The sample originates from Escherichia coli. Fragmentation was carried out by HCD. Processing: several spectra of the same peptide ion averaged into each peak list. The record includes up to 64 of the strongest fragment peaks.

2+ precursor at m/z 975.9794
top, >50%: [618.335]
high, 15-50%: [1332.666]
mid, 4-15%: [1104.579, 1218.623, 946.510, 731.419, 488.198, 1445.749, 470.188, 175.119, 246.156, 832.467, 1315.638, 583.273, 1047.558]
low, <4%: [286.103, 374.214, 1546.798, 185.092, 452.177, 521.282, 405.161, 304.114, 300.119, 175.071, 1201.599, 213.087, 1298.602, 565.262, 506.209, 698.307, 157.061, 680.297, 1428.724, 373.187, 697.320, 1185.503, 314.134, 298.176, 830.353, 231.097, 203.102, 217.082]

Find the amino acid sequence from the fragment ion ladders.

Precursor m/z 975.9794 at 2+ works out to 1949.944 Da neutral mass.

y ladder from the C-terminus, baseline water + proton = 19.018:
y1 175.119: +156.101 = R
y2 246.156: +71.037 = A
y3 374.214: +128.058 = Q
y4 521.282: +147.068 = F
y5 618.335: +97.053 = P
y6 731.419: +113.084 = L/I
y7 832.467: +101.048 = T
y8 946.510: +114.043 = N
y9 1047.558: +101.048 = T
y10 1104.579: +57.021 = G
y11 1218.623: +114.044 = N
y12 1332.666: +114.043 = N
y13 1445.749: +113.083 = L/I
y14 1546.798: +101.049 = T
What remains between the final y ion and the whole peptide (MH+)? 404.15 = a gap that this step does not resolve

In the b series, reading runs from the N-terminus and begins at a proton (1.007):
b2 175.071: +174.064 = a gap, perhaps A + C, or S + S
b3 304.114: +129.043 = E
b4 405.161: +101.047 = T
b5 506.209: +101.048 = T

These singly charged ions give only part of the sequence: {174.064}ETTLNNGTNTLPFQAR. L is written for L/I.

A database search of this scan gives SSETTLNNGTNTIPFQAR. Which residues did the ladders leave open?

174.064 = SS (calculated 174.064)
The whole peptide comes to 1949.944 Da, against 1949.944 measured.

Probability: 99%
Assigned peaks: 157.061 -> b2-H2O, 175.071 -> b2, 175.119 -> y1, 185.092 -> TT-H2O internal, 203.102 -> TT internal, 213.087 -> ET-H2O internal, 217.082 -> SE internal, 231.097 -> ET internal, 246.156 -> y2, 286.103 -> b3-H2O, 304.114 -> b3, 373.187 -> PFQ internal, 374.214 -> y3, 405.161 -> b4, 488.198 -> b5-H2O, 506.209 -> b5, 521.282 -> y4, 618.335 -> y5, 731.419 -> y6, 830.353 -> b8-NH3, 832.467 -> y7, 946.510 -> y8, 1047.558 -> y9, 1104.579 -> y10, 1201.599 -> y11-NH3, 1218.623 -> y11, 1332.666 -> y12, 1428.724 -> y13-NH3, 1445.749 -> y13, 1546.798 -> y14